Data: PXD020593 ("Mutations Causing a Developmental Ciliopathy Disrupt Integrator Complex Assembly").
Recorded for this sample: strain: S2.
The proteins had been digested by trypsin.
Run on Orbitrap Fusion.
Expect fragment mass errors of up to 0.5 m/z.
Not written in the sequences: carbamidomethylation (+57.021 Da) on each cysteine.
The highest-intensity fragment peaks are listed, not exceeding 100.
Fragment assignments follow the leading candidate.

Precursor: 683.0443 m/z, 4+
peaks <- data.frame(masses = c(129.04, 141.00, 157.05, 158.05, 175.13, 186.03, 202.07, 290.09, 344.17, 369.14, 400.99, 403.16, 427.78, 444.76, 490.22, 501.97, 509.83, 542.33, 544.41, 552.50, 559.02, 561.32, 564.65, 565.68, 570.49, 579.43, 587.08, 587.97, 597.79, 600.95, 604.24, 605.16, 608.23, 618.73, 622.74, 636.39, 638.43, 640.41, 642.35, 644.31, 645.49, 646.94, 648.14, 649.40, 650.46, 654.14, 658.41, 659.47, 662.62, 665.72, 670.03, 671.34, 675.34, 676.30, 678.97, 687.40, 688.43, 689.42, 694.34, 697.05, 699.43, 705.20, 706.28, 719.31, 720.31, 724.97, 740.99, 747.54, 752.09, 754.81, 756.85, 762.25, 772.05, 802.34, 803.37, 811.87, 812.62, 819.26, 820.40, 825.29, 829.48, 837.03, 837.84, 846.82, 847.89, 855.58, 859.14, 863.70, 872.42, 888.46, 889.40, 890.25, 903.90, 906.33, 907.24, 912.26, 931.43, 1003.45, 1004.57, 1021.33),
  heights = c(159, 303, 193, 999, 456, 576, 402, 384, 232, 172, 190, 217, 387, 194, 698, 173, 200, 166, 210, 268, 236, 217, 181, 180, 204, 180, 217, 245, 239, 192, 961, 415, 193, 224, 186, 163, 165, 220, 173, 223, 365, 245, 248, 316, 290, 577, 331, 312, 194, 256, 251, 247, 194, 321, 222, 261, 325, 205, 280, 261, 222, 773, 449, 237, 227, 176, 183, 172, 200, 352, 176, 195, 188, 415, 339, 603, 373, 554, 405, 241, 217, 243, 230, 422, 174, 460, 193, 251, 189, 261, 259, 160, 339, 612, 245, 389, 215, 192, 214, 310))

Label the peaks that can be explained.
157.05 (y1-H2O); 158.05 (a2); 175.13 (y1); 186.03 (b2); 202.07 (y3^2); 290.09 (y2); 369.14 (b4-H2O); 403.16 (y3); 490.22 (y4); 604.24 (y5); 605.16 (y5+i); 654.14 (b12^2); 705.20 (y6); 706.28 (y6+i); 754.81 (b14^2); 811.87 (b15^2); 819.26 (y7); 855.58 (b16^2 or y16^2); 906.33 (y8); 907.24 (y8+i); 912.26 (b17^2)

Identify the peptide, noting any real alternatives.
NASNQMHVHDTASNDSNSNTNSIDR, 99%

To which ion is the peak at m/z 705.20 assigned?
The peak at m/z 705.20 is the ion y6, which here means the last 6 residues (TNSIDR), charge 1+.

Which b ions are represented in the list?
b2, b12, b14, b15 and b17.

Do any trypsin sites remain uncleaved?
Count: 0.